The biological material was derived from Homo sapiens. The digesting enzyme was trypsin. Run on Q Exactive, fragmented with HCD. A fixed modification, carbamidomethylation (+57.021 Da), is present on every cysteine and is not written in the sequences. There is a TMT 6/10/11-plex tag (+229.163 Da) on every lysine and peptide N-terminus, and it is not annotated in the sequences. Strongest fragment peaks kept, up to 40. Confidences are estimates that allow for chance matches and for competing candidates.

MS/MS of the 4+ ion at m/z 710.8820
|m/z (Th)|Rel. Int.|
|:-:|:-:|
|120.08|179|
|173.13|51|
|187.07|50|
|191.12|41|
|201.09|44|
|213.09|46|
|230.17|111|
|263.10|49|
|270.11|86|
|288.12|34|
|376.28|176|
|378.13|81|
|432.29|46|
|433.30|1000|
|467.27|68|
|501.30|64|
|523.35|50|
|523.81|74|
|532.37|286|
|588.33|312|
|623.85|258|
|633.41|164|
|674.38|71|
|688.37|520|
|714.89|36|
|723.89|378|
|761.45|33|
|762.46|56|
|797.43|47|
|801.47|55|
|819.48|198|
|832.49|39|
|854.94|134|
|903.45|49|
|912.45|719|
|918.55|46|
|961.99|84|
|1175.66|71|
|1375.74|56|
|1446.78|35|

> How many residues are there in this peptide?
22 residues.

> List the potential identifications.
RDFIATLEAEAFDDVVGETVGK (confidence 99%)

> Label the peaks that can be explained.
imm(F) (120.08), internal-GE (187.07), internal-EA (201.09), tag ion (230.17), internal-DF (263.10), internal-GET-H2O (270.11), internal-GET (288.12), y1 (376.28), internal-FDD (378.13), y2 (433.30), b6²⁺ (467.27), b2 (501.30), b7²⁺ (523.81), y3 (532.37), b8²⁺ (588.33), b9²⁺ (623.85), y4 (633.41), b10²⁺ (688.37), b11-H2O²⁺ (714.89), b11²⁺ (723.89), b4 (761.45), y5 (762.46), b12²⁺ (797.43), y6-H2O (801.47), y6 (819.48), b5 (832.49), b13²⁺ (854.94), b14-H2O²⁺ (903.45), b14²⁺ (912.45), y7 (918.55), b15²⁺ (961.99), b8 (1175.66), b10 (1375.74), b11 (1446.78)

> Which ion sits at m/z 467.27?
m/z 467.27 is labelled b6²⁺, which refers to the first 6 residues (RDFIAT), charge 2+.

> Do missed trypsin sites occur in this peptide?
No cut occurred after R1, so the count is 1.

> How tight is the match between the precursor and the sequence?
Referenced to the computed m/z of 710.8825, the error is -0.7 ppm.

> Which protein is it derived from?
Microtubule-associated protein 4 (MAP4, P27816), residues 23 to 44.